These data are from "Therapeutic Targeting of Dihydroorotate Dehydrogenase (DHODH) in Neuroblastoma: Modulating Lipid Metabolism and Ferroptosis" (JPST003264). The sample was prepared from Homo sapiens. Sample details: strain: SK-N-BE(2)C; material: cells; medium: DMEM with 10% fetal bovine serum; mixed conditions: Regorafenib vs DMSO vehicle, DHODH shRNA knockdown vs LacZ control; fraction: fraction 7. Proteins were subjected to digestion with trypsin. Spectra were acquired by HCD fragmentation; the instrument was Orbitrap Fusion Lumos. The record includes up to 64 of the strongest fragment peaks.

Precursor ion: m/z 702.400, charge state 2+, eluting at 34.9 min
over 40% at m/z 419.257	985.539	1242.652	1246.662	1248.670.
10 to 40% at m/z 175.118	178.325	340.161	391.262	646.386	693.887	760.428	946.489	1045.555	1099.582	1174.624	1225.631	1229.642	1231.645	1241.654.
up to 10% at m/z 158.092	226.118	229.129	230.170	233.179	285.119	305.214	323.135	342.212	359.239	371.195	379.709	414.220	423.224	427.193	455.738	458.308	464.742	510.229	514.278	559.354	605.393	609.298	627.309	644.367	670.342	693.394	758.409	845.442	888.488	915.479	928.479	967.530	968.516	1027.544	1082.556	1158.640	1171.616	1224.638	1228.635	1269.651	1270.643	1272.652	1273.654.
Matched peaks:
- y(1)-NH3, 158.09
- y(1), 175.12
- y(2)-NH3, 229.13
- cleaved tag, 305.21
- int PQN, 340.16
- y(3)-NH3, 342.21
- y(3), 359.24
- a(1), 391.26
- b(1), 419.26
- int PQNS, 427.19
- y(4), 458.31
- y(5), 559.35
- int PQNSTV, 627.31
- b(3), 644.37
- y(6), 646.39
- precursor-H2O++, 693.39
- precursor-NH3++, 693.89
- b(4), 758.41
- y(7), 760.43
- b(5), 845.44
- y(8), 888.49
- b(6)-H2O, 928.48
- b(6), 946.49
- y(9)-H2O, 967.53
- y(9)-NH3, 968.52
- y(9), 985.54
- b(7)-H2O, 1027.54
- b(7), 1045.56
- b(8), 1158.64
Leading candidate: (+304.21)-NPQNSTVLAR
Est. probability: 0.99
Mods: a TMTpro tag on the N-terminus
Monoisotopic mass: 1402.7853 Da
Intensity explained: 43%
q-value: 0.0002
Residues whose order the peaks leave open: none